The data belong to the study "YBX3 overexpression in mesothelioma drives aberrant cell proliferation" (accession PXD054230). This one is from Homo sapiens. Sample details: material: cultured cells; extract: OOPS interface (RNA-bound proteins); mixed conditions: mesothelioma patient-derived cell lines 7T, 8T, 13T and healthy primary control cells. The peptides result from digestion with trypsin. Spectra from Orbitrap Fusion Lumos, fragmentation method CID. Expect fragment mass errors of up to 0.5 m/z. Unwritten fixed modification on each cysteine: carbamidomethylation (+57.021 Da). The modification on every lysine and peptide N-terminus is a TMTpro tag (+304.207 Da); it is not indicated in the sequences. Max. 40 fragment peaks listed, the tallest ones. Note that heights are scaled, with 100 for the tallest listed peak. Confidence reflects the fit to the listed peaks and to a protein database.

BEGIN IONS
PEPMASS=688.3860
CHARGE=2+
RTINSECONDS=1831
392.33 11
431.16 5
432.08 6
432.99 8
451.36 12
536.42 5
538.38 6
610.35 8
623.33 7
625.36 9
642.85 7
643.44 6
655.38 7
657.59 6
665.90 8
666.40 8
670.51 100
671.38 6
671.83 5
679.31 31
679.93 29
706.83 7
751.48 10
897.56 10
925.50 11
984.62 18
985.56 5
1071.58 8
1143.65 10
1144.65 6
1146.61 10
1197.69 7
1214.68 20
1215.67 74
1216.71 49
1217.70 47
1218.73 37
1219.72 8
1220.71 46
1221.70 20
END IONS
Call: SSSGQSSK
Confidence in the match: moderate, 80%
Alternative assignments: SSGGASSSK (very low, 10%); SSGSSSQK (very low, 5%)
More than one peptide fits the precursor and some of the fragments.
Neutral mass: 1374.757 Da
Peak annotations, taking the likeliest candidate: 679.31 parent-H2O++, 984.62 y7+, 451.36 y1+ or a2+, 392.33 b1+, 925.50 b7+, 897.56 y6+, 751.48 b5+, 625.36 y3+, 623.33 b4+, 985.56 y7+ iso1